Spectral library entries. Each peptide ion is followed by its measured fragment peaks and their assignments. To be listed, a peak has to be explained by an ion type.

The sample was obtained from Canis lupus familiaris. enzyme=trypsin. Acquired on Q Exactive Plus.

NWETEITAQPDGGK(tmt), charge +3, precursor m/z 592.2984
101.071 248 imm Q
102.055 124 imm E
159.091 186 imm W
230.170 916 intact tag
273.134 262 a2
284.102 97 b2-NH3
301.128 253 b2
342.696 79 y5-H2O++
343.189 999 y5-NH3++
351.702 220 y5++
376.275 973 y1
406.727 92 y6-H2O++
430.172 101 b3
433.298 142 y2
490.318 597 y3
642.255 72 b5-H2O
685.371 774 y5-NH3
702.397 759 y5
813.431 78 y6-NH3
Estimated confidence: near certain